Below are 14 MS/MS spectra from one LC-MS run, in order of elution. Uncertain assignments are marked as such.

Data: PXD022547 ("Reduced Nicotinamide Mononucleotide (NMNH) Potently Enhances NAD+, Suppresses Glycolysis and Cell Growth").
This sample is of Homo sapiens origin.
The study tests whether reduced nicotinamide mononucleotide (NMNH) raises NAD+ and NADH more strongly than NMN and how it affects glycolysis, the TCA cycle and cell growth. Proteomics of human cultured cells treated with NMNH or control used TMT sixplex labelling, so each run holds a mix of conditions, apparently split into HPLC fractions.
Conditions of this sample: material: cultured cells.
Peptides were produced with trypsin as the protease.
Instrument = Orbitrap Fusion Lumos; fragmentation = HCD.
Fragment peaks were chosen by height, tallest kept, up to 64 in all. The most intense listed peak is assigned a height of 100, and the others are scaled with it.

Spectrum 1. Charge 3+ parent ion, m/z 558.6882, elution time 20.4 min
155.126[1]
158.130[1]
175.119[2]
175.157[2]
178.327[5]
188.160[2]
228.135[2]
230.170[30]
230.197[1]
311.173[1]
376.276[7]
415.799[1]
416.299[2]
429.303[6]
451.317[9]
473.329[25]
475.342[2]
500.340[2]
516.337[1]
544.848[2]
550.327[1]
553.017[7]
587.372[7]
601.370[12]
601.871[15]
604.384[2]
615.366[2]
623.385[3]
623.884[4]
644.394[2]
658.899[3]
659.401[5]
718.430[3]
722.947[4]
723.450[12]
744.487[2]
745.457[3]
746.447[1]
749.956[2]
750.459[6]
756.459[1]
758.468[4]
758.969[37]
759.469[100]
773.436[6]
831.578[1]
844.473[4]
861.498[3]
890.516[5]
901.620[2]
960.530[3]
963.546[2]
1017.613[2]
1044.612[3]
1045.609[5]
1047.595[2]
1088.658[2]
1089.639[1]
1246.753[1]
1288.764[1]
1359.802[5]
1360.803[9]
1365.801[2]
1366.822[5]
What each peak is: 376.276 y1 | 473.329 y2 | 415.799 y3^2 | 901.620 y4 | 451.317 y4^2 | 623.385 y8^2 | 658.899 y9^2 | 429.303 b2 | 500.340 b3 | 587.372 b4 | 644.394 b5 | 773.436 b6 | 844.473 b7 | 601.370 b8^2 | 553.017 p-NH3^3 | 615.366 int(GEAK(tmt)) | 230.170 whole tag | 601.871 b8^2 M+1 | 623.884 y8^2 M+1
Peptide call: K(tmt)AASGEAK(tmt)PK(tmt) 0.90 / (tmt)-KAASGEAK(tmt)PK(tmt) 0.05
PTMs: a TMT 6/10/11-plex tag on K1, a TMT 6/10/11-plex tag on K8 and a TMT 6/10/11-plex tag on K10
Backbone bonds with an ion: 9 of 9
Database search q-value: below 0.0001
Order not fixed by the main ion series: none

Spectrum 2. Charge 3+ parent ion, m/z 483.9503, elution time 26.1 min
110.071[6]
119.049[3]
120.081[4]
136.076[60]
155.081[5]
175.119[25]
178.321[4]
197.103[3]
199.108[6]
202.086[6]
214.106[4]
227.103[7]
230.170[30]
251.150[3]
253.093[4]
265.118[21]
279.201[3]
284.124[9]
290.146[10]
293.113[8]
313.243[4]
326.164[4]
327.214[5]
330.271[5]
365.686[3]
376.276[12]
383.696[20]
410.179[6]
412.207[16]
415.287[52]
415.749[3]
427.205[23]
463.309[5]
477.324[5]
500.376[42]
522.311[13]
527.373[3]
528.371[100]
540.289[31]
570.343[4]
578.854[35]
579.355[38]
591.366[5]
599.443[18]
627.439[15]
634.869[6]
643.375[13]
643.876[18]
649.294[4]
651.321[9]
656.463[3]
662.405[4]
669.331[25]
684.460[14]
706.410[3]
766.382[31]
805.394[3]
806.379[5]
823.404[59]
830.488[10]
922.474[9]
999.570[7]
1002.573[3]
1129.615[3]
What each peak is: 175.119 y1 | 290.146 y2 | 427.205 y3 | 214.106 y3^2 | 540.289 y4 | 669.331 y5 | 766.382 y6 | 383.696 y6^2 | 823.404 y7 | 412.207 y7^2 | 922.474 y8 | 415.287 b2 | 528.371 b3 | 627.439 b4 | 684.460 b5 | 410.179 y3-NH3 | 651.321 y5-H2O | 326.164 y5-H2O^2 | 805.394 y7-H2O | 806.379 y7-NH3 | 330.271 a1 | 500.376 a3 | 599.443 a4 | 656.463 a5 | 155.081 int(GP) | 199.108 int(PE-CO) | 227.103 int(PE) | 251.150 int(LH) | 253.093 int(HD) | 284.124 int(GPE) | 110.071 Imm-H | 230.170 whole tag
Peptide call: K(tmt)GLVGPELHDR 0.99
PTMs: a TMT 6/10/11-plex tag on K1
Backbone bonds with an ion: 9 of 10
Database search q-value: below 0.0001
Source protein: Plectin (PLEC, Q15149)
Order not fixed by the main ion series: K1-G2

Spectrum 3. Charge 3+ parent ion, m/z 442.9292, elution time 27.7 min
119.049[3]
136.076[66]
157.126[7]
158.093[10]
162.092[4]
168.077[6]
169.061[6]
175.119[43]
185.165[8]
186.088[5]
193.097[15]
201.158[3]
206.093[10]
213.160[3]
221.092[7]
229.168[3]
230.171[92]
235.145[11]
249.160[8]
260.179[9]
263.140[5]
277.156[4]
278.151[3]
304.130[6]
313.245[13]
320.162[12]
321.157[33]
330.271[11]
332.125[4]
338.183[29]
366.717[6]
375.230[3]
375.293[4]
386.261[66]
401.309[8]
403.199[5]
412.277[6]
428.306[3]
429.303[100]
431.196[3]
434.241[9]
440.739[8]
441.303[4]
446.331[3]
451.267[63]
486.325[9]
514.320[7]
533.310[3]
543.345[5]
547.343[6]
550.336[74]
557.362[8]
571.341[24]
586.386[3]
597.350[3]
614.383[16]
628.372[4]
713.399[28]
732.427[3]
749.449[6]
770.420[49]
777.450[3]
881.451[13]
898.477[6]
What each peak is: 175.119 y1 | 338.183 y2 | 451.267 y3 | 550.336 y4 | 713.399 y5 | 770.420 y6 | 898.477 y7 | 628.372 y8^2 | 429.303 b2 | 557.362 b3 | 614.383 b4 | 777.450 b5 | 158.093 y1-NH3 | 321.157 y2-NH3 | 434.241 y3-NH3 | 533.310 y4-NH3 | 881.451 y7-NH3 | 412.277 b2-NH3 | 401.309 a2 | 586.386 a4 | 749.449 a5 | 185.165 int(VI-CO) | 186.088 int(QG) | 193.097 int(GY-CO) | 213.160 int(VI) | 221.092 int(GY) | 235.145 int(YV-CO) | 249.160 int(IY-CO) | 263.140 int(YV) | 277.156 int(IY) | 320.162 int(GYV) | 486.325 int(K(tmt)Q) | 543.345 int(K(tmt)QG) | 136.076 Imm-Y | 230.171 whole tag
Peptide call: AK(tmt)QGYVIYR 0.99
PTMs: a TMT 6/10/11-plex tag on K2
Backbone bonds with an ion: 8 of 8
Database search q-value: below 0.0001
Source protein: Large ribosomal subunit protein eL15 (RPL15, P61313)
Order not fixed by the main ion series: none

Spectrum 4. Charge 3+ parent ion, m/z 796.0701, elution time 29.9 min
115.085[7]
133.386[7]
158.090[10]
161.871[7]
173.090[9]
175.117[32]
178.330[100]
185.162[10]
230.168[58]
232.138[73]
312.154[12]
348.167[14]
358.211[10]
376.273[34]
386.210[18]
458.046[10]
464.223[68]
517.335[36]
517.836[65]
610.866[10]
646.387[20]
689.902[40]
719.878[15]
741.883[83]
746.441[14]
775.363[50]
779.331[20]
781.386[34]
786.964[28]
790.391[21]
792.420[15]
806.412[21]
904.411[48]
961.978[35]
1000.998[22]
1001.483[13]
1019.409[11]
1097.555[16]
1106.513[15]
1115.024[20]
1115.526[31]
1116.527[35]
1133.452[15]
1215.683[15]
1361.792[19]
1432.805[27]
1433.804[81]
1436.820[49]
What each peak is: 175.117 y1 | 464.223 y4 | 775.363 y7 | 904.411 y8 | 1000.998 y16^2 | 173.090 b2 | 386.210 b4 | 741.883 b12^2 | 806.412 b13^2 | 961.978 b16^2 | 158.090 y1-NH3 | 790.391 p-NH3^3 | 312.154 int(PVD) | 230.168 whole tag
Peptide call: TAGRPGK(tmt)ENINDEPVDMSAR 0.90
PTMs: a TMT 6/10/11-plex tag on K7
Backbone bonds with an ion: 6 of 19
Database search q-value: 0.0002
Source protein: Transcriptional repressor p66-beta (GATAD2B, Q8WXI9)
Order not fixed by the main ion series: T1-A2, G3-R4, P5-D12, P14-D16, M17-A19

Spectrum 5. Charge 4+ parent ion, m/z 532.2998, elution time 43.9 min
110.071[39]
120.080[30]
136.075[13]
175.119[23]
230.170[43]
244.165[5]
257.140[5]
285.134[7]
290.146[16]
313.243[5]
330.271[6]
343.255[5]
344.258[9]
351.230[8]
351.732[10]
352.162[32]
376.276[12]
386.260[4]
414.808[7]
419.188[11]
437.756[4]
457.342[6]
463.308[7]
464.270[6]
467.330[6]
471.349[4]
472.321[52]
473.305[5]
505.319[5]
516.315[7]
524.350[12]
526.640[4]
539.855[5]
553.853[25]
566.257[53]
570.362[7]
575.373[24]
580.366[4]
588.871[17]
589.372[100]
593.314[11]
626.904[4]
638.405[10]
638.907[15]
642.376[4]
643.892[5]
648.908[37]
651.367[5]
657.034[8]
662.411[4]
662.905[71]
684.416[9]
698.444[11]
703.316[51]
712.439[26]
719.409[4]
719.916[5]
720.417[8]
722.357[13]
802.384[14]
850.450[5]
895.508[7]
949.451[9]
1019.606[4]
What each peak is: 175.119 y1 | 290.146 y2 | 419.188 y3 | 566.257 y4 | 703.316 y5 | 352.162 y5^2 | 802.384 y6 | 949.451 y7 | 471.349 b2 | 414.808 b3^2 | 472.321 b4^2 | 553.853 b5^2 | 589.372 b6^2 | 662.905 b7^2 | 712.439 b8^2 | 651.367 b12^3 | 580.366 b6-H2O^2 | 330.271 a1 | 257.140 int(HF-CO) | 285.134 int(HF) | 110.071 Imm-H | 120.080 Imm-F | 136.075 Imm-Y | 230.170 whole tag
Peptide call: K(tmt)LK(tmt)DYAFVHFEDR 0.75 / (tmt)-KLK(tmt)DYAFVHFEDR 0.20
Source protein: Heterogeneous nuclear ribonucleoprotein R (HNRNPR, O43390)

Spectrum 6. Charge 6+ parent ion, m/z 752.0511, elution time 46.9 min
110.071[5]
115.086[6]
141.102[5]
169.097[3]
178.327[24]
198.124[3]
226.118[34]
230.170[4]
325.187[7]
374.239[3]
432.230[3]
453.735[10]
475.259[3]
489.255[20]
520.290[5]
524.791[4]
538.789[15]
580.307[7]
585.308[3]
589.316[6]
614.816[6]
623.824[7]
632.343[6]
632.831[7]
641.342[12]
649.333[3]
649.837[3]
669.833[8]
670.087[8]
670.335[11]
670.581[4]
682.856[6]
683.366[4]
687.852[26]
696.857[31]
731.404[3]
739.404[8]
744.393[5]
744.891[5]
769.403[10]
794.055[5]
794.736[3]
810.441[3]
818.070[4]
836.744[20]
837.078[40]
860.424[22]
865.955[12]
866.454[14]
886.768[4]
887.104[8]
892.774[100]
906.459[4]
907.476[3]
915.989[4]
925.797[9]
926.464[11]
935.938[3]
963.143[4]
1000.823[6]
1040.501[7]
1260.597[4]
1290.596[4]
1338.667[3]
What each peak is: 374.239 y5^2 | 520.290 y7^2 | 649.333 y9^2 | 1040.501 y16^2 | 794.055 y19^3 | 836.744 y21^3 | 860.424 y22^3 | 1338.667 y23^2 | 892.774 y23^3 | 925.797 y24^3 | 1000.823 y26^3 | 432.230 b2 | 632.343 b4 | 769.403 b5 | 906.459 b6 | 453.735 b6^2 | 489.255 b7^2 | 538.789 b8^2 | 589.316 b9^2 | 632.831 b10^2 | 696.857 b11^2 | 865.955 b14^2 | 580.307 b9-H2O^2 | 623.824 b10-H2O^2 | 687.852 b11-H2O^2 | 744.393 b12-H2O^2 | 744.891 b12-NH3^2 | 141.102 int(PA-CO) | 169.097 int(PA) | 198.124 int(PQ-CO) | 226.118 int(PQ) | 325.187 int(PQV) | 110.071 Imm-H | 230.170 whole tag | 649.837 y9^2 M+1 | 837.078 y21^3 M+1 | 866.454 b14^2 M+1
Peptide call: (tmt)-SDVTHHAVTSQLPQVPAGAGSRPIGEQEEEEYETK(tmt)GGR as its M+2 isotope 0.98
PTMs: a TMT 6/10/11-plex tag on the N-terminus and a TMT 6/10/11-plex tag on K35
Backbone bonds with an ion: 19 of 37
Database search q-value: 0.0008
Source protein: E3 ubiquitin-protein ligase HECTD1 (HECTD1, Q9ULT8)
Order not fixed by the main ion series: S1-D2, V3-T4, P13-Q14, G18-A19, G20-R22, P23-E29, Y32-E33, T34-R38

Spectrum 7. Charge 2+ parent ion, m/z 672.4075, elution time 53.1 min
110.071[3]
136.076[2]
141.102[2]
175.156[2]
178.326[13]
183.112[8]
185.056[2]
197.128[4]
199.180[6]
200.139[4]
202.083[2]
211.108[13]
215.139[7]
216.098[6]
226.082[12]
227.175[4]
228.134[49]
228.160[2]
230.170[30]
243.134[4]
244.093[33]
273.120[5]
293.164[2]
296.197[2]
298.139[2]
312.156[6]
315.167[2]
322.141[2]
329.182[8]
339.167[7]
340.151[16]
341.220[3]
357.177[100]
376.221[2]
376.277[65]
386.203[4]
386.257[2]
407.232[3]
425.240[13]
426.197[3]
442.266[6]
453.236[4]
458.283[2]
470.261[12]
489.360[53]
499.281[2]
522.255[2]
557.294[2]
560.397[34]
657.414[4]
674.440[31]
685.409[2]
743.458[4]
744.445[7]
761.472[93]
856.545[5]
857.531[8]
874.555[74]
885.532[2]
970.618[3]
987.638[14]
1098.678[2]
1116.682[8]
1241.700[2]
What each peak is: 376.277 y1 | 489.360 y2 | 560.397 y3 | 674.440 y4 | 761.472 y5 | 874.555 y6 | 987.638 y7 | 1116.682 y8 | 228.134 b2 | 357.177 b3 | 470.261 b4 | 657.414 y4-NH3 | 743.458 y5-H2O | 744.445 y5-NH3 | 856.545 y6-H2O | 857.531 y6-NH3 | 970.618 y7-NH3 | 1098.678 y8-H2O | 211.108 b2-NH3 | 339.167 b3-H2O | 340.151 b3-NH3 | 453.236 b4-NH3 | 200.139 a2 | 329.182 a3 | 442.266 a4 | 199.180 int(IL-CO) | 202.083 int(SN) | 215.139 int(EI-CO) | 216.098 int(NE-CO) | 226.082 int(NE-H2O) | 227.175 int(IL) | 243.134 int(EI) | 244.093 int(NE) | 273.120 int(SNA) | 315.167 int(LSN) | 386.203 int(LSNA) | 230.170 whole tag
Peptide call: INEILSNALK(tmt) 0.99
PTMs: a TMT 6/10/11-plex tag on K10
Backbone bonds with an ion: 8 of 9
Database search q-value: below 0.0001
Source protein: Heterogeneous nuclear ribonucleoprotein M (HNRNPM, P52272)
Order not fixed by the main ion series: I1-N2

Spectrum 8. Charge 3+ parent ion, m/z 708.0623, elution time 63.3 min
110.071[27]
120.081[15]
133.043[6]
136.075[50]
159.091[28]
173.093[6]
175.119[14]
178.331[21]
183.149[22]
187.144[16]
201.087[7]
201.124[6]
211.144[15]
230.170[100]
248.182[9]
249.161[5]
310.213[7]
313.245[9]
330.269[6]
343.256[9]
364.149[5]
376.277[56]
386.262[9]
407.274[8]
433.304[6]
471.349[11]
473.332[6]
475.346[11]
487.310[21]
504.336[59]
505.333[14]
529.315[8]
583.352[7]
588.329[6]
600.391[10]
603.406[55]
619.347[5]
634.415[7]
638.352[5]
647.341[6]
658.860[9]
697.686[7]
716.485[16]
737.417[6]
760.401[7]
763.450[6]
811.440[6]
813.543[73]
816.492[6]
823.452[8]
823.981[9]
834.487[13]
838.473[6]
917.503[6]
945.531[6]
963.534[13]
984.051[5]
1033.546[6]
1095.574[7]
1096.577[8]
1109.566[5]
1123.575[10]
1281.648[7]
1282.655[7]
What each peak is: 376.277 y1 | 504.336 y2 | 603.406 y3 | 716.485 y4 | 813.543 y5 | 407.274 y5^2 | 201.087 b2 | 364.149 b3 | 834.487 b5 | 963.534 b6 | 1123.575 b7 | 760.401 b10^2 | 487.310 y2-NH3 | 816.492 b5-H2O | 945.531 b6-H2O | 173.093 a2 | 1095.574 a7 | 183.149 int(PL-CO) | 211.144 int(PL) | 310.213 int(PLV) | 471.349 int(LK(tmt)) | 600.391 int(LK(tmt)E) | 634.415 int(YLK(tmt)) | 647.341 int(K(tmt)EC(cam)) | 133.043 Imm-C(cam) | 136.075 Imm-Y | 159.091 Imm-W | 230.170 whole tag | 1096.577 a7 M+1
Peptide call: EAYLK(tmt)EC(cam)WPLVQK(tmt) 0.99
PTMs: a TMT 6/10/11-plex tag on K5, carbamidomethylation on C7 and a TMT 6/10/11-plex tag on K13
Backbone bonds with an ion: 10 of 12
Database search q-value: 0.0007
Source protein: KRR1 small subunit processome component homolog (KRR1, Q13601)
Order not fixed by the main ion series: E1-A2, L4-K5

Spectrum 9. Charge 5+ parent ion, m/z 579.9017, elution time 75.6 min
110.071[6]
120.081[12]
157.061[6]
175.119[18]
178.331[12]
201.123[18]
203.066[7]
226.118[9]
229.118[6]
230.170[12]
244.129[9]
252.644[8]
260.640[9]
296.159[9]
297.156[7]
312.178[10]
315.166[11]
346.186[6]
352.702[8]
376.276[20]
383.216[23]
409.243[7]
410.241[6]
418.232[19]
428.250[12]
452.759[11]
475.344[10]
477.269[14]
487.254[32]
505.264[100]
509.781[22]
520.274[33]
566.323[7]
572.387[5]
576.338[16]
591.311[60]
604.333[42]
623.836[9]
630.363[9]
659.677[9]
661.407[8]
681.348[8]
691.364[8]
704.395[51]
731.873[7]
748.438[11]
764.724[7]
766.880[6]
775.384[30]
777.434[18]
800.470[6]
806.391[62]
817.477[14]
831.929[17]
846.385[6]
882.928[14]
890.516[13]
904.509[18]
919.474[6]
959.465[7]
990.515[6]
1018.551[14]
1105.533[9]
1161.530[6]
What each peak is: 175.119 y1 | 312.178 y2 | 383.216 y3 | 520.274 y4 | 260.640 y4^2 | 591.311 y5 | 296.159 y5^2 | 704.395 y6 | 352.702 y6^2 | 817.477 y7 | 409.243 y7^2 | 904.509 y8 | 452.759 y8^2 | 1018.551 y9 | 509.781 y9^2 | 566.323 y10^2 | 623.836 y11^2 | 681.348 y12^2 | 731.873 y13^2 | 775.384 y14^2 | 831.929 y15^2 | 882.928 b15^2 | 766.880 y14-NH3^2 | 201.123 int(LS) | 203.066 int(SD) | 229.118 int(DL) | 297.156 int(LNS-H2O) | 315.166 int(LNS) | 428.250 int(LNSL) | 110.071 Imm-H | 230.170 whole tag
Peptide call: GMSVSDLADK(tmt)LSTDDLNSLIAHAHR 0.99
PTMs: a TMT 6/10/11-plex tag on K10
Backbone bonds with an ion: 15 of 24
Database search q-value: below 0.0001
Source protein: MICOS complex subunit MIC60 (IMMT, Q16891)
Order not fixed by the main ion series: G1-K10

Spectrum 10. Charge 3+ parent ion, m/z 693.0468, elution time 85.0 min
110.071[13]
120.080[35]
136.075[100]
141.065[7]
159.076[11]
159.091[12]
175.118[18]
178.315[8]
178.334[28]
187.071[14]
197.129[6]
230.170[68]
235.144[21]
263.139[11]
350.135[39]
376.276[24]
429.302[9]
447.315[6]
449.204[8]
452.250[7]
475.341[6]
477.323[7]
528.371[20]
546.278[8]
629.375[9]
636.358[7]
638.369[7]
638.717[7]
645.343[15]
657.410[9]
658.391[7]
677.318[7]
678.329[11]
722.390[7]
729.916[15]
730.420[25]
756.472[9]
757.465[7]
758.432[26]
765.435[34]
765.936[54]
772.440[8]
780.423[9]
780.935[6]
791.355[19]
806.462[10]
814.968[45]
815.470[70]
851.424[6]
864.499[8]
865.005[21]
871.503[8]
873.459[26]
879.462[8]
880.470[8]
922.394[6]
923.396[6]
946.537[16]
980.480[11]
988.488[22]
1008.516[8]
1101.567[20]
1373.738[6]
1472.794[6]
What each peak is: 175.118 y1 | 546.278 y4 | 645.343 y5 | 758.432 y6 | 873.459 y7 | 988.488 y8 | 1101.567 y9 | 729.916 y10^2 | 765.435 y11^2 | 814.968 y12^2 | 864.499 y13^2 | 187.071 b2 | 350.135 b3 | 449.204 b4 | 806.462 y12-NH3^2 | 159.076 a2 | 528.371 int(VAK(tmt)) | 657.410 int(AK(tmt)LD) | 136.075 Imm-Y | 159.091 Imm-W | 230.170 whole tag | 730.420 y10^2 M+1 | 765.936 y11^2 M+1 | 815.470 y12^2 M+1
Peptide call: GEYVVAK(tmt)LDDLVNWAR 0.99
PTMs: a TMT 6/10/11-plex tag on K7
Backbone bonds with an ion: 12 of 15
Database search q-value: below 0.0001
Source protein: NADH dehydrogenase [ubiquinone] iron-sulfur protein 7, mitochondrial (NDUFS7, O75251)
Order not fixed by the main ion series: G1-E2, N13-A15

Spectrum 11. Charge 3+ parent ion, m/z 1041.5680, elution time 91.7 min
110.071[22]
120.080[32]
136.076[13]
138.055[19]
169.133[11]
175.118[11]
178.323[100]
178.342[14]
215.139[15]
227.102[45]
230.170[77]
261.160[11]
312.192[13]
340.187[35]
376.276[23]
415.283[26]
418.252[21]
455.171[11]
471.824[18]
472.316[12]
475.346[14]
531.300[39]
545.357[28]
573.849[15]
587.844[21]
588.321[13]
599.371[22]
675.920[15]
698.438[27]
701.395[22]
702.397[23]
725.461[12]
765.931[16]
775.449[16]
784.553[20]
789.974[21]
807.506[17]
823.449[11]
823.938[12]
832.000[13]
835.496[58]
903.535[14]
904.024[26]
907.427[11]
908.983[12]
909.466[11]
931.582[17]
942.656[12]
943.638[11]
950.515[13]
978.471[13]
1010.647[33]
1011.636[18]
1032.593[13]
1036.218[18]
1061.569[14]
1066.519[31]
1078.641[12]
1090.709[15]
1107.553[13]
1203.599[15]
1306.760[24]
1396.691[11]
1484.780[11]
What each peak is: 175.118 y1 | 588.321 y5 | 701.395 y6 | 1066.519 y9 | 1203.599 y10 | 415.283 b3^2 | 942.656 b4 | 471.824 b4^2 | 545.357 b5^2 | 903.535 b11^2 | 110.071 Imm-H | 120.080 Imm-F | 136.076 Imm-Y | 230.170 whole tag | 702.397 y6 M+1
Peptide call: (tmt)-EK(tmt)LIFPYVELDLHSYDLGIENR as its M+1 isotope 0.80

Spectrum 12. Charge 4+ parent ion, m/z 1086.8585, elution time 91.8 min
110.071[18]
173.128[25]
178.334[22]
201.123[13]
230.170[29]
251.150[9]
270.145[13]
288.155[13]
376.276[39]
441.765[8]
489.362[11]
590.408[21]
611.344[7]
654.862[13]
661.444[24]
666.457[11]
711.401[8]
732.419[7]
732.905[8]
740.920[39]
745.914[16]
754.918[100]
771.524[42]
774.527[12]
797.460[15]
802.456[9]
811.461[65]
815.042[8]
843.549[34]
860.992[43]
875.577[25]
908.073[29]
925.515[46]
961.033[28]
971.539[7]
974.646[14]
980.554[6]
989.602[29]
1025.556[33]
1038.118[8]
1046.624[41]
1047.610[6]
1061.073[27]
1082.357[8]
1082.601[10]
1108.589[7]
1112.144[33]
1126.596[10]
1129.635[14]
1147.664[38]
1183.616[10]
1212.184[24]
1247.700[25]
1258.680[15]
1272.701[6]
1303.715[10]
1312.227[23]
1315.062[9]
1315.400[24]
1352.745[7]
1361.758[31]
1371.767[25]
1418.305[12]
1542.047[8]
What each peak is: no assignments
Peptide call: unknown

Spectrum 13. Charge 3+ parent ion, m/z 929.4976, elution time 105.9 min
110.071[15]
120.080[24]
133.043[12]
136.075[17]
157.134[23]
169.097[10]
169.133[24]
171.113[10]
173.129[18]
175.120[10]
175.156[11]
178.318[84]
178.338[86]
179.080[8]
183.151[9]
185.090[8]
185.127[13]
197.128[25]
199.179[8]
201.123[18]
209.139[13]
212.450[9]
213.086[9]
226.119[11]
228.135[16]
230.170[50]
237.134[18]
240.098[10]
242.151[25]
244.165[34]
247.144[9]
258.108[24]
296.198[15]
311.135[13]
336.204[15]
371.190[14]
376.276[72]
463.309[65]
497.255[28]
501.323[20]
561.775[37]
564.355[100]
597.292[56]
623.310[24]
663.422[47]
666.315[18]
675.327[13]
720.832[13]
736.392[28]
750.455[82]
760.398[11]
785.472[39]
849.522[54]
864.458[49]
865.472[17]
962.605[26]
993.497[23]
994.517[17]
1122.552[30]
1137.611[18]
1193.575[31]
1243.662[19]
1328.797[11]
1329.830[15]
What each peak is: 376.276 y1 | 463.309 y2 | 564.355 y3 | 663.422 y4 | 750.455 y5 | 849.522 y6 | 962.605 y7 | 237.134 b2 | 336.204 b3 | 226.119 b4^2 | 623.310 b6 | 736.392 b7 | 864.458 b8 | 993.497 b9 | 497.255 b9^2 | 1122.552 b10 | 561.775 b10^2 | 1193.575 b11 | 597.292 b11^2 | 720.832 b13^2 | 1329.830 y11-NH3 | 209.139 a2 | 157.134 int(LA-CO) | 173.129 int(SL-CO) | 185.127 int(LA) | 201.123 int(SL) | 240.098 int(QE-H2O) | 242.151 int(LQ) | 258.108 int(QE) | 371.190 int(LQE) | 110.071 Imm-H | 133.043 Imm-C(cam) | 230.170 whole tag
Peptide call: HVVDATLQEEAC(cam)SLASLLVSVTSK(tmt) 0.99
PTMs: carbamidomethylation on C12 and a TMT 6/10/11-plex tag on K24
Backbone bonds with an ion: 17 of 23
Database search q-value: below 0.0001
Source protein: Exosome complex component RRP42 (EXOSC7, Q15024)
Order not fixed by the main ion series: H1-V2, A5-T6, C12-S13, L14-L17

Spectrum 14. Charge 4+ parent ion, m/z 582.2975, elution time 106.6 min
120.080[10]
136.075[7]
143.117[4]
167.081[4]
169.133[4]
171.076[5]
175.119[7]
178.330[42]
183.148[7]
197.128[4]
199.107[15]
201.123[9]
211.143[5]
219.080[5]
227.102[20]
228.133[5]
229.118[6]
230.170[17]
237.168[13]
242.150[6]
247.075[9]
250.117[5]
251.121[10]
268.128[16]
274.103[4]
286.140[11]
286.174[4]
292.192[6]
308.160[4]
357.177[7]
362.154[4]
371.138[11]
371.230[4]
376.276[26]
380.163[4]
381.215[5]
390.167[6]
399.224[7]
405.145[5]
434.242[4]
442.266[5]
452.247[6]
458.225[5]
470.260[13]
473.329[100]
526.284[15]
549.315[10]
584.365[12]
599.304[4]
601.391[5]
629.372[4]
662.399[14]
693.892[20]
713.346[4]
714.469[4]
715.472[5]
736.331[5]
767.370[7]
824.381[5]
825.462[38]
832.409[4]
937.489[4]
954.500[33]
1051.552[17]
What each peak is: 376.276 y1 | 473.329 y2 | 237.168 y2^2 | 601.391 y3 | 714.469 y4 | 380.163 b3 | 736.331 b7 | 584.365 y3-NH3 | 362.154 b3-H2O | 251.121 a2 | 242.150 int(AGI) | 274.103 int(ASD) | 286.140 int(GID) | 357.177 int(AGID) | 399.224 int(GIDL) | 405.145 int(DMAS) | 470.260 int(DILQ) | 120.080 Imm-F | 230.170 whole tag
Peptide call: MFTAGIDLMDMASDILQPK(tmt) 0.90
PTMs: a TMT 6/10/11-plex tag on K19
Backbone bonds with an ion: 6 of 18
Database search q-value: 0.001
Source protein: Delta(3,5)-Delta(2,4)-dienoyl-CoA isomerase, mitochondrial (ECH1, Q13011)
Order not fixed by the main ion series: M1-T3, A4-D7, L8-I15